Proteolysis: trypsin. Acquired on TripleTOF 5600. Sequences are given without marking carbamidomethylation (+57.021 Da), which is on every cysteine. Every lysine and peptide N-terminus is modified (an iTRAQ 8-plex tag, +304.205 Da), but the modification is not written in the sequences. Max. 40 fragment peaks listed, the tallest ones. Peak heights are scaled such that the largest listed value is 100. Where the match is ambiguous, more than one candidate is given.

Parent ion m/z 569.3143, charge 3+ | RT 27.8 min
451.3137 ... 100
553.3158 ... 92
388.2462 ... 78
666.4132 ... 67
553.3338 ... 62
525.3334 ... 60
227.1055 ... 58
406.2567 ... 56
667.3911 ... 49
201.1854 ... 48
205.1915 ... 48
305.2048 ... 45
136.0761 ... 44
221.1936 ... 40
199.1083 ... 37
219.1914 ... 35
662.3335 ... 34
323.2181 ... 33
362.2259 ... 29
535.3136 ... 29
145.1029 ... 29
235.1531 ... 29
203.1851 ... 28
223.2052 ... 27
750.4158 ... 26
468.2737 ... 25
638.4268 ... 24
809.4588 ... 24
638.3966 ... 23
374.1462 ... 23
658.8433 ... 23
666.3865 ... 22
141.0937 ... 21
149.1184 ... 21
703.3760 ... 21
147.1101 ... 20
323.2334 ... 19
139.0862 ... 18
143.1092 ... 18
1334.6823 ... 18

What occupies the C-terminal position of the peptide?
K, lysine.

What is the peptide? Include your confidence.
TFLPEM(ox)SEK, secure, 98%

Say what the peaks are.
y1	451.3137
b3	666.4132
b2	553.3338
a2	525.3334
b1	406.2567
y3	667.3911
b2-18	535.3136
a3	638.4268

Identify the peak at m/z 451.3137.
At m/z 451.3137 the ion is y1, which denotes the last residue (K), charge 1+.

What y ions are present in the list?
y1 and y3.